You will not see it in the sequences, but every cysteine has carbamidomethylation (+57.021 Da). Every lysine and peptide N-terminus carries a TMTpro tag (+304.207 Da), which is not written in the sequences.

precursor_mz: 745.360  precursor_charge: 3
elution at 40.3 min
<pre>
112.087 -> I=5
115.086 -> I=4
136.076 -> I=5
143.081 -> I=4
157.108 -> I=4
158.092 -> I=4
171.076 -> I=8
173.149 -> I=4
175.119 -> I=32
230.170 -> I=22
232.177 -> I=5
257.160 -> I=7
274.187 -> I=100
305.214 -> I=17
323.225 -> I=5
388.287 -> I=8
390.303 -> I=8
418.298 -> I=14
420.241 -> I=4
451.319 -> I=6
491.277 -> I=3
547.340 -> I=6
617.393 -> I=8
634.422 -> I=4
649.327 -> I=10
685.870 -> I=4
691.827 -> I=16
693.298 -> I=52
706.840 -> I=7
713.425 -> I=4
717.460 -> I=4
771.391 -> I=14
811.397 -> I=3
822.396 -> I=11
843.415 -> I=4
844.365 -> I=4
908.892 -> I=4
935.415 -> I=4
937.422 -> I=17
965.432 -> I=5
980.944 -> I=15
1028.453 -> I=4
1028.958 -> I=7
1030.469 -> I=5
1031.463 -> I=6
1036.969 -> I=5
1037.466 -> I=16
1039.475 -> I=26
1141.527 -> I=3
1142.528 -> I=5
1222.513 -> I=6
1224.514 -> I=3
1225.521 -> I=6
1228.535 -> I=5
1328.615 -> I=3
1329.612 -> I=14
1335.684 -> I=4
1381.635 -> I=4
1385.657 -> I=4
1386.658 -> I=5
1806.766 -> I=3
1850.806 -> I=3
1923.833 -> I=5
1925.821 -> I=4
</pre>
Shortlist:
1. IECDDKGDGSCDVR - almost certain, 99%
Bond coverage: 8 of 13; Order taken from the database: C3-D4, K6-D8, G9-S10, C11-D12
Annotation: 175.119 (y1), 274.187 (y2), 693.298 (y6), 649.327 (y9²⁺), 706.840 (y10²⁺), 844.365 (y12²⁺), 908.892 (y13²⁺), 418.298 (b1), 547.340 (b2), 822.396 (b4), 937.422 (b5), 771.391 (b8²⁺), 843.415 (b10²⁺), 980.944 (b12²⁺), 157.108 (y1-H2O), 158.092 (y1-NH3), 257.160 (y2-NH3), 390.303 (a1), 112.087 (Imm-R-NH3), 305.214 (tag ion)

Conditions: Source organism: Homo sapiens. Digestion was done with trypsin. Fragmentation by HCD; spectra measured on Orbitrap Exploris 480.